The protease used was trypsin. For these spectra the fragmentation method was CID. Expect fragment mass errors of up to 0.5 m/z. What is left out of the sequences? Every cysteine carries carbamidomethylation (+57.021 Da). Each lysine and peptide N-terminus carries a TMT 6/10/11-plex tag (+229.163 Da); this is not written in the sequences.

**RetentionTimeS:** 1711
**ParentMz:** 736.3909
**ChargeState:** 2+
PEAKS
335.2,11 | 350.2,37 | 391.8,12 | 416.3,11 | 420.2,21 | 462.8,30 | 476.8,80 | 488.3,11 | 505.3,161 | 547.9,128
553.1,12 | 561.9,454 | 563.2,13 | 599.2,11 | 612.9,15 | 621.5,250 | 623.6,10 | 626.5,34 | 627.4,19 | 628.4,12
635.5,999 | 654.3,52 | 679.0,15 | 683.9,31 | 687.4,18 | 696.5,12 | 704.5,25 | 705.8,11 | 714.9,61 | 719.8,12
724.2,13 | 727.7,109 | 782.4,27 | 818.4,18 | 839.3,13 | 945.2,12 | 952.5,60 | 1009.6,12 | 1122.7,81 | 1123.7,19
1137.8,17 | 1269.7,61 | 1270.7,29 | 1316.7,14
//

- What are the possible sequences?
  GETHQGIGLFPS
Conf.: 0.99

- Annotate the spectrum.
  - 635.5: b10²⁺
- 561.9: b9²⁺
- 505.3: b8²⁺
- 727.7: p-H2O²⁺
- 1122.7: b9
- 476.8: b7²⁺
- 1269.7: b10
- 952.5: b7
- 654.3: b4
- 350.2: y3
- 683.9: b11²⁺
- 1270.7: b10 M+1
- 782.4: b5
- 420.2: b6²⁺
- 1123.7: b9 M+1

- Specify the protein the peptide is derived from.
  Signal transducing adapter molecule 1 (STAM, Q92783), residues 250 to 261.